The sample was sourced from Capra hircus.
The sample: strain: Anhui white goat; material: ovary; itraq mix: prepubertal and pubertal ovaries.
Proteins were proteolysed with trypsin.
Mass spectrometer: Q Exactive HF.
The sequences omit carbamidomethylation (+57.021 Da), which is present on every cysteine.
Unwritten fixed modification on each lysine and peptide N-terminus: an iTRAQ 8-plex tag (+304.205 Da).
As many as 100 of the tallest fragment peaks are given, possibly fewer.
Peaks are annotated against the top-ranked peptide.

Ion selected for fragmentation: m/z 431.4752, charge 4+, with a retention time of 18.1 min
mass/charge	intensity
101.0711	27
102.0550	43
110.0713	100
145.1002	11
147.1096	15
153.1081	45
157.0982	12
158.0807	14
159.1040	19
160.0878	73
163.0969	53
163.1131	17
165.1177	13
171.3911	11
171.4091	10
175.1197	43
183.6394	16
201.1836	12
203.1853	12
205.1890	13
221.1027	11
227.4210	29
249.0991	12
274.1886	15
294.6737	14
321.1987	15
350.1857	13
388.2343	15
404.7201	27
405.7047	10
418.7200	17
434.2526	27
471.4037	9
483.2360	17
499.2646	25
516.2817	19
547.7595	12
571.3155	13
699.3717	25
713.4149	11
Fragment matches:
- y1+, 175.1197
- y2+, 274.1886
- y3+, 388.2343
- y4+, 516.2817
- b1+, 434.2526
- b2+, 571.3155
- b3+, 699.3717
- b3++, 350.1857
- b4++, 418.7200
- b5++, 483.2360
- b6++, 547.7595
- y4-NH3+, 499.2646
- Imm-Q, 101.0711
- Imm-E, 102.0550
- Imm-H, 110.0713
Hits:
1. EHQHEEIQNVR	almost certain
Elemental formula: C65[13C]7H115N24[15N]O24; Explained intensity: 46%; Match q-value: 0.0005